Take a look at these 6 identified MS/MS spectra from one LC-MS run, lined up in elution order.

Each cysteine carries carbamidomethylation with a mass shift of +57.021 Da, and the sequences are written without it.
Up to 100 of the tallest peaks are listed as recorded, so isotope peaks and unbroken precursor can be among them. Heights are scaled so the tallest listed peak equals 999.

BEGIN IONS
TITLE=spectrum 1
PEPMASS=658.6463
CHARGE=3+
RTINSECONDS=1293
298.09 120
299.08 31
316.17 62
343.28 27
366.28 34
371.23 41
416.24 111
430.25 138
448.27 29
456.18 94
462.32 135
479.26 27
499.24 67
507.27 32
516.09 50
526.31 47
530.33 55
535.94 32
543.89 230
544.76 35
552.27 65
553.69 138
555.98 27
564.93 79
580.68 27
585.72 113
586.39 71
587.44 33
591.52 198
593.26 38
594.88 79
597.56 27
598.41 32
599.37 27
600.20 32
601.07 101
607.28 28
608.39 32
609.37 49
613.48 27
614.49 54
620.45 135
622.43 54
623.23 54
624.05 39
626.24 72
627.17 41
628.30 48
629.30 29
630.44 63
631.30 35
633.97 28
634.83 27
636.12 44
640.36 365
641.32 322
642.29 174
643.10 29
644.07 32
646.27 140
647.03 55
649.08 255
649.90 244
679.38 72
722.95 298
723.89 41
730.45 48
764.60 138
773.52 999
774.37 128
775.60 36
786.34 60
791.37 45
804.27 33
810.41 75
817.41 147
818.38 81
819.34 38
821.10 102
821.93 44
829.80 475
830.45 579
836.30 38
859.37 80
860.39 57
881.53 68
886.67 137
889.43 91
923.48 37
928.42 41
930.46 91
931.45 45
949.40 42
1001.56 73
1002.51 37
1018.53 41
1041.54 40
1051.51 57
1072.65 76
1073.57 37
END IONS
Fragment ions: y5 at 626.24, y6 +C at 786.34, y7 +H at 923.48, y7++ at 462.32, y11++ at 722.95, y12++ +T at 773.52, y13++ +I at 829.80, y13+++ at 553.69, y14++ +I at 886.67, y14+++ at 591.52, y15+++ +S at 620.45, b3 +DSI at 316.17, b5 +IT at 530.33, b9 at 1051.51, y13-H2O++ at 821.10, b3-H2O at 298.09
Sequence: DSIITSYRDHCQHVSR (99%)
Precursor error: -0.1 ppm
Taxon: Chlamydomonas reinhardtii
Observed mass: 1972.917 Da

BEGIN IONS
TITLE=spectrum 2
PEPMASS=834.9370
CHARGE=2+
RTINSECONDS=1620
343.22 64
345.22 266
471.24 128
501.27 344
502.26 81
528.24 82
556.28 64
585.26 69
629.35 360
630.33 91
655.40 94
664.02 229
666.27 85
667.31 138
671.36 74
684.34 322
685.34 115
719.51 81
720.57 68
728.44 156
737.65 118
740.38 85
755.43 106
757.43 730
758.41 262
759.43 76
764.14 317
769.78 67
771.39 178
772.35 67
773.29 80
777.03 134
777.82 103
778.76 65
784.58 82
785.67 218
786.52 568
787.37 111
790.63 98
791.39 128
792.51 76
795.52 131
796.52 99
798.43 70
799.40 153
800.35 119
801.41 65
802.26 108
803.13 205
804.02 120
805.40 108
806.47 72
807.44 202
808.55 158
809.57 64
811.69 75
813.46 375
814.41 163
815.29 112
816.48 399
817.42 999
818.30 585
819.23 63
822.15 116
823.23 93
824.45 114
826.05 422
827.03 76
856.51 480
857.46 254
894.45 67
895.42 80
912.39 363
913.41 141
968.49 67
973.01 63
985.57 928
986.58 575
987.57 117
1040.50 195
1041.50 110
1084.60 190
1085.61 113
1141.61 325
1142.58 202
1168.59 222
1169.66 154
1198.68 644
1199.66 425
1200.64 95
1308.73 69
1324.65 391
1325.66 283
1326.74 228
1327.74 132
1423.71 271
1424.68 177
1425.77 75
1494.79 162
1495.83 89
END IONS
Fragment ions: y3 +VAR at 345.22, y5 +GV at 501.27, y6 +Q at 629.35, y7 +Q at 757.43, y8 +V at 856.51, y9 +E at 985.57, y10 +V at 1084.60, y11 +G at 1141.61, y12 +G at 1198.68, y13 +Q at 1326.74, y13++ at 664.02, y14++ +E at 728.44, y15++ +A at 764.14, y16++ +A at 799.40, b4 at 343.22, b5 +Q at 471.24, b6 +G at 528.24, b7 +G at 585.26, b8 +V at 684.34, b9 +E at 813.46, b10 +V at 912.39, b11 +Q at 1040.50, b12 +Q at 1168.59, b14 +GV at 1324.65, b15 +V at 1423.71, b16 +A at 1494.79, y7-NH3 at 740.38, y9-NH3 at 968.49, y13-H2O at 1308.73, b8-H2O at 666.27, b8-NH3 at 667.31, b10-H2O at 894.45, b10-NH3 at 895.42, parent-H2O++ at 826.05, y5 isotope at 502.26, y6 isotope at 630.33, b8 isotope at 685.34, y7 isotope at 758.41, b9 isotope at 814.41, y8 isotope at 857.46, b10 isotope at 913.41, y9 isotope at 986.58, b11 isotope at 1041.50, y10 isotope at 1085.61, y11 isotope at 1142.58, b12 isotope at 1169.66, y12 isotope at 1199.66, b14 isotope at 1325.66, y13 isotope at 1327.74, b15 isotope at 1424.68, b16 isotope at 1495.83
Sequence: AAAEQGGVEVQQGVVAR (99%)
Precursor error: +0.2 ppm
Taxon: Chlamydomonas reinhardtii
Observed mass: 1667.859 Da

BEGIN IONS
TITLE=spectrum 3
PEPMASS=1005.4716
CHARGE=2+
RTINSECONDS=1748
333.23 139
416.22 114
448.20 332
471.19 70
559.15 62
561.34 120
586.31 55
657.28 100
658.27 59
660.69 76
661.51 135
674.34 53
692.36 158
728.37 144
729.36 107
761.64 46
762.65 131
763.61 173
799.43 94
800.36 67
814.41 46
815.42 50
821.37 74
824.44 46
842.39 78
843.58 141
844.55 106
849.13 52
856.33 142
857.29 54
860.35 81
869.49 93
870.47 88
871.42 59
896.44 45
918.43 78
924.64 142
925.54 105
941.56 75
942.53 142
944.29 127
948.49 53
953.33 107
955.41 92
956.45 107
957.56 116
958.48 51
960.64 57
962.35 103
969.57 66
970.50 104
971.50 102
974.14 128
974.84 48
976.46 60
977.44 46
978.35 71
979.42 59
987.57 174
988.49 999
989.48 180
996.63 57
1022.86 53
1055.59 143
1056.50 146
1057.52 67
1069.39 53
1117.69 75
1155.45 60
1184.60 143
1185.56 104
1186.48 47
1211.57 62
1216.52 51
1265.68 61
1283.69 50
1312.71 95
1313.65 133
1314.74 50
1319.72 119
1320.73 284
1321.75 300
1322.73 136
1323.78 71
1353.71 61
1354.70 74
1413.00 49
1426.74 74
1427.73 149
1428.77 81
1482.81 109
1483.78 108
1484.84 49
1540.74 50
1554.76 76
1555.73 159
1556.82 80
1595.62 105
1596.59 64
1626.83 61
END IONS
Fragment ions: y5 at 471.19, y6 +D at 586.31, y7 +A at 657.28, y8 +A at 728.37, y9 +A at 799.43, y11 +AA at 941.56, y13 +GG at 1055.59, y14 +E at 1184.60, y16 +GA at 1312.71, y17 +N at 1426.74, y19 +GA at 1554.76, y21++ +AA at 849.13, y24++ +GAA at 948.49, b13 at 955.41, b15 +GG at 1069.39, b17 +AA at 1211.57, b19 +AA at 1353.71, b18-NH3 at 1265.68, parent-H2O++ at 996.63, y14 isotope at 1185.56
Sequence: GGGAAAAGANGAEGGAAAAADAAGPR (90%)
Precursor error: -1.2 ppm
Taxon: Chlamydomonas reinhardtii
Observed mass: 2008.929 Da

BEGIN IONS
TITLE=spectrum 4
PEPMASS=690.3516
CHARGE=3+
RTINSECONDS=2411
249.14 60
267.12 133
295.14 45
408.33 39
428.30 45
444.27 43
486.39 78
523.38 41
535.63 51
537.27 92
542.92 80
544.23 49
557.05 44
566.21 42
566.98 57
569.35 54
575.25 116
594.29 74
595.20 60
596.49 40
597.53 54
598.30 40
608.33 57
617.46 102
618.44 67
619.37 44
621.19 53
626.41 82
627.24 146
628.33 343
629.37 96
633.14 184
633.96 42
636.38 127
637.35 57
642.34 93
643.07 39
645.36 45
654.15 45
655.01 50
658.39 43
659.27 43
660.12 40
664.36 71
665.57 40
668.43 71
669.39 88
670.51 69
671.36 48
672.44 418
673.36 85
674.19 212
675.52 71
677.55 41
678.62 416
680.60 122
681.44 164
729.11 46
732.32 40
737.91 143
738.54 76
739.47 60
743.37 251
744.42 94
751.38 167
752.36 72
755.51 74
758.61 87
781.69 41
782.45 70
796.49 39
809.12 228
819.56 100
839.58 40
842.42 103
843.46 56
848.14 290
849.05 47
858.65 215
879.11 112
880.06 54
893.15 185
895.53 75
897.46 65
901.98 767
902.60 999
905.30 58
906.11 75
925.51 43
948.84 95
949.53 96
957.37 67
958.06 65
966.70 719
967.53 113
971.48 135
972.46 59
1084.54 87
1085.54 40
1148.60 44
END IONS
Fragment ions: y3 +PRR at 428.30, y13++ at 758.61, y14++ +T at 809.12, y15++ +V at 858.65, y16++ +S at 901.98, y17++ +E at 966.70, b2 +HE at 267.12, y5-NH3 at 669.39, y16-H2O++ at 893.15, b2-H2O at 249.14
Sequence: HESVTQAEALAVFEEPRR (99%)
Precursor error: -0.4 ppm
Taxon: Chlamydomonas reinhardtii
Observed mass: 2068.033 Da

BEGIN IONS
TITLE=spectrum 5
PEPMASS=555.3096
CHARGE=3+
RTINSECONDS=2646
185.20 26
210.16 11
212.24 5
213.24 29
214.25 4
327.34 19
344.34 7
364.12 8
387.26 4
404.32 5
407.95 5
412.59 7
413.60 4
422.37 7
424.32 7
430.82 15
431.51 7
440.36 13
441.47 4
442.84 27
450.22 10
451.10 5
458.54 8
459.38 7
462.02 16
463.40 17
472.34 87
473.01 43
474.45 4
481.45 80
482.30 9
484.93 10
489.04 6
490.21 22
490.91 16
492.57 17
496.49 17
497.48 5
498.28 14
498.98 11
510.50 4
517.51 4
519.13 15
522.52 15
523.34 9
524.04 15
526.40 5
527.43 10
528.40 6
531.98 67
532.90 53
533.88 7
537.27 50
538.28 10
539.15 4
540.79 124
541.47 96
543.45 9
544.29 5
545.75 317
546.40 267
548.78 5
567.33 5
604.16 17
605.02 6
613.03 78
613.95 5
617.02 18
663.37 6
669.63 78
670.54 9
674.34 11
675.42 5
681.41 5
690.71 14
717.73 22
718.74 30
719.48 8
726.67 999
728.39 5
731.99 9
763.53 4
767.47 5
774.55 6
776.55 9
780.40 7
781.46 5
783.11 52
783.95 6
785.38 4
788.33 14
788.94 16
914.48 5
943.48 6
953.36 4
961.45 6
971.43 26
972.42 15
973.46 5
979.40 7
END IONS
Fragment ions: y7++ at 442.84, y10++ +QLV at 613.03, y11++ +I at 669.63, y12++ +N at 726.67, y13++ +I at 783.11, b2 +VI at 213.24, a2 at 185.20
Sequence: VINIQLVVDHETQR (99%)
Precursor error: +1.0 ppm
Taxon: Chlamydomonas reinhardtii
Observed mass: 1662.907 Da

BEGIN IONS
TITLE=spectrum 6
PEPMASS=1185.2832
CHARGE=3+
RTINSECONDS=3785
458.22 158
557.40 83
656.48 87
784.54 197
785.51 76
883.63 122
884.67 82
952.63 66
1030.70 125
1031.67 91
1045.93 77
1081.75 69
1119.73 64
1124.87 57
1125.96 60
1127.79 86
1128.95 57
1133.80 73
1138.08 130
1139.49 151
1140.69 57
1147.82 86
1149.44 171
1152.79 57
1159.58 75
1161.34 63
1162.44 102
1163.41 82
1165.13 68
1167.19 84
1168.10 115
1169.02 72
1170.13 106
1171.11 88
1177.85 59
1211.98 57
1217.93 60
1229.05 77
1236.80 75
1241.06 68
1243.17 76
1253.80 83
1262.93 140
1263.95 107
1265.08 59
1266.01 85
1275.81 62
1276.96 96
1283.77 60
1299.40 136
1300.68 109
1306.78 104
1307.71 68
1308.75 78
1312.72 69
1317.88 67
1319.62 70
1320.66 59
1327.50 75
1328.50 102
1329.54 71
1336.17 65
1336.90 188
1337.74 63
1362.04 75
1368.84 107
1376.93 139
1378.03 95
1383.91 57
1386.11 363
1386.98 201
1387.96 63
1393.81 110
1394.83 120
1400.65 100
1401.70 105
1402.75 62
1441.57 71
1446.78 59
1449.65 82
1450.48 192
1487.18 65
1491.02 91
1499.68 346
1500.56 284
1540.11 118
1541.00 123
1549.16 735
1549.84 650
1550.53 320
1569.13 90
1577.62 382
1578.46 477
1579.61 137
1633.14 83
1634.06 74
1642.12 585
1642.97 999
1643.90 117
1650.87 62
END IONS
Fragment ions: y4 at 458.22, y5 +V at 557.40, y6 +V at 656.48, y7 +Q at 784.54, y8 +V at 883.63, y9 +F at 1030.70, y10 +F at 1177.85, y11 +E at 1306.78, y12 +S at 1393.81, y15 +ADA at 1650.87, b12 at 1147.82, b13 +Q at 1275.81, b19++ at 952.63, b23++ at 1124.87, b25++ +EF at 1262.93, b26++ +F at 1336.17, b27++ +V at 1386.11, b29++ +QV at 1499.68, b30++ +V at 1549.16, b31++ +G at 1577.62, b32++ +E at 1642.12, y13-H2O at 1446.78, b25-H2O++ at 1253.80, b27-H2O++ at 1376.93, b30-H2O++ at 1540.11, b32-H2O++ at 1633.14, a12 at 1119.73, y7 isotope at 785.51, y8 isotope at 884.67, y9 isotope at 1031.67, y11 isotope at 1307.71, y12 isotope at 1394.83
Sequence: APAAGGRPQEVLQVTVTEVADASEFFVQVVGEPR (99%)
Precursor error: +1.8 ppm
Taxon: Chlamydomonas reinhardtii
Observed mass: 3552.828 Da

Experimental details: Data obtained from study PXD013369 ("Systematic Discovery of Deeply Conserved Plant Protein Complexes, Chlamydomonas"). This one is from Chlamydomonas reinhardtii. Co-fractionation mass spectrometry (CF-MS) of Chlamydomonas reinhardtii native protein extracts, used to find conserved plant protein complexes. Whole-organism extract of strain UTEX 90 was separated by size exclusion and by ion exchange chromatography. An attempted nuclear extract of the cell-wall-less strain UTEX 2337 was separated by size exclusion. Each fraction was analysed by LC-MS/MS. Experimental condition: run type: fraction series; material: whole cells; fraction: 50. Digestion was done with trypsin. The technique used to fragment the peptides was CID. Expect fragment mass errors of up to 0.5 m/z.